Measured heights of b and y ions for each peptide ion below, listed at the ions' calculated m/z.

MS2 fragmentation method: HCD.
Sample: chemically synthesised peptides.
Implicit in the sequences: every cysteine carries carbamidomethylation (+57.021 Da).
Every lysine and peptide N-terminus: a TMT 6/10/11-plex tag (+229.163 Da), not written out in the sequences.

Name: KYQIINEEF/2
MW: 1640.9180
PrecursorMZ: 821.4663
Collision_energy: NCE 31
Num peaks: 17
166.086 4 y1
295.129 2 y2
424.171 2 y3
496.321 39 b4 2+
538.214 2 y4
552.863 47 b5 2+
587.428 7 b1
609.884 54 b6 2+
674.405 80 b7 2+
738.927 100 b8 2+
750.491 4 b2
878.550 17 b3
991.634 22 b4
1104.718 20 b5
1218.761 10 b6
1347.804 6 b7
1476.846 1 b8

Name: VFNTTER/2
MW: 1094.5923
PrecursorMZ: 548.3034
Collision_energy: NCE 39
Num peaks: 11
175.119 100 y1
304.162 7 y2
329.239 34 b1
405.209 5 y3
476.307 25 b2
590.350 28 b3
620.300 9 y5
691.398 22 b4
767.368 30 y6
792.445 15 b5
921.488 20 b6

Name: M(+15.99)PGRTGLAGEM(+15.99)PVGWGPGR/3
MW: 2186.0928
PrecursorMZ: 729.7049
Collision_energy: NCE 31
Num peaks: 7
377.206 2 b1
608.321 2 b10 2+
629.315 2 y6
687.381 100 b4
730.365 41 b12 2+
825.437 6 y8
905.954 4 y18 2+

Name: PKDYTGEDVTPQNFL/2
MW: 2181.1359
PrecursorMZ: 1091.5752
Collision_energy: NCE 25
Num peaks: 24
279.170 2 y2
393.213 3 y3
521.272 1 y4
618.325 100 y5
625.345 2 b7 2+
682.859 16 b8 2+
684.481 2 b2
719.372 17 y6
732.393 10 b9 2+
782.917 43 b10 2+
799.508 18 b3
818.441 2 y7
831.443 4 b11 2+
895.472 30 b12 2+
952.494 49 b13 2+
962.571 3 b4
1026.028 59 b14 2+
1063.619 4 b5
1119.532 1 y10
1249.683 4 b7
1364.710 10 b8
1383.643 2 y12
1463.778 16 b9
1564.826 47 b10

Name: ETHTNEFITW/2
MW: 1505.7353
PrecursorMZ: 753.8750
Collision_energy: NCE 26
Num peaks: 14
205.097 4 y1
306.145 17 y2
406.709 4 b5 2+
419.229 1 y3
471.230 43 b6 2+
544.764 100 b7 2+
597.319 4 b3
601.306 43 b8 2+
651.830 22 b9 2+
698.367 4 b4
812.410 3 b5
941.453 8 b6
1088.521 13 b7
1201.605 16 b8

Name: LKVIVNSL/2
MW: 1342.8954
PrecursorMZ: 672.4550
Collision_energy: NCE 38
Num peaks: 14
132.102 3 y1
219.134 10 y2
333.177 3 y3
343.254 8 b1
456.836 100 b4 2+
506.370 50 b5 2+
563.392 54 b6 2+
606.908 16 b7 2+
700.512 5 b2
799.581 7 b3
912.665 6 b4
1001.656 2 y7
1011.733 3 b5
1125.776 2 b6

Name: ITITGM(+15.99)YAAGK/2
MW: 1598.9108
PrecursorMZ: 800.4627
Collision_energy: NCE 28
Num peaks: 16
343.254 100 b1
376.276 22 y1
433.297 56 y2
444.302 67 b2
504.334 43 y3
557.386 66 b3
575.371 38 y4
658.434 50 b4
715.455 27 b5
738.435 42 y5
862.491 13 b6
942.492 21 y7
1025.554 15 b7
1043.539 34 y8
1167.628 12 b9
1257.671 27 y10

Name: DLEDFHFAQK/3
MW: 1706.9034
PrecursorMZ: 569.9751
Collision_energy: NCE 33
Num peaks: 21
252.671 2 y2 2+
345.197 4 b1
361.724 2 y4 2+
376.276 27 y1
430.253 24 y5 2+
458.281 3 b2
493.743 87 b6 2+
503.787 32 y6 2+
504.334 39 y2
561.301 2 y7 2+
567.277 25 b7 2+
575.371 100 y3
587.324 7 b3
602.795 15 b8 2+
666.825 3 b9 2+
682.364 2 y9 2+
702.351 95 b4
722.440 76 y4
849.419 75 b5
859.499 3 y5
986.478 6 b6